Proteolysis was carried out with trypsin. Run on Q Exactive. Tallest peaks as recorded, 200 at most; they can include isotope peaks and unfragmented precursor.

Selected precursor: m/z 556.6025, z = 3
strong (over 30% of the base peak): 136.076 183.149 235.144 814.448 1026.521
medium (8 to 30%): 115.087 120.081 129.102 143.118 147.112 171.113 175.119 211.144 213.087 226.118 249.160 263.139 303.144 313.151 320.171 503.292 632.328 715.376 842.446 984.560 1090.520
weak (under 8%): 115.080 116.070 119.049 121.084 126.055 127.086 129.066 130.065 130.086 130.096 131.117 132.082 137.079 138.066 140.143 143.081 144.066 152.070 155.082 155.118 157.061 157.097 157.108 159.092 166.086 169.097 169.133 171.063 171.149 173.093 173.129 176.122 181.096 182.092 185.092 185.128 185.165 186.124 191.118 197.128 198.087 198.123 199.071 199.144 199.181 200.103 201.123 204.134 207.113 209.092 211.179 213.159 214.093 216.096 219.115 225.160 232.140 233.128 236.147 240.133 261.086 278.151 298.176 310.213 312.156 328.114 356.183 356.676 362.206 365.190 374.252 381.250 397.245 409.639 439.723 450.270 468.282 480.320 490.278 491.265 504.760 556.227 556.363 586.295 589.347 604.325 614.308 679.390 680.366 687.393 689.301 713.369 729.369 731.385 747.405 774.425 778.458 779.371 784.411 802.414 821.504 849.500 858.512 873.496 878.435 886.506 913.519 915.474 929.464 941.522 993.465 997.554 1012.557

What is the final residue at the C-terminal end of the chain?
R, that is, arginine.

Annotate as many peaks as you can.
  175.119 y1
  374.252 y3
  503.292 y4
  632.328 y5
  779.371 y6
  878.435 y7
  439.723 y7^2+
  993.465 y8
  1090.520 y9
  263.139 b2
  157.108 y1-H2O
  715.376 y6-CH4SO
  929.464 y8-CH4SO
  1026.521 y9-CH4SO
  235.144 a2
  312.156 int PDV
  328.114 int DPD
  136.076 imm(Y)
  137.079 imm(Y) iso1
  176.122 y1 iso1
  236.147 a2 iso1

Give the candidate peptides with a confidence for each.
VYISDPDVM(+15.99)EEAKR
How sure: 99%

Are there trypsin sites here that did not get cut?
Missed sites: 1, after K13.

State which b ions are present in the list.
b2.

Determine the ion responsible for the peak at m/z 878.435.
m/z 878.435: y7, the last 7 residues (VMEEAKR), charge 1+.

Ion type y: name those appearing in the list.
y1, y3, y4, y5, y6, y7, y8 and y9.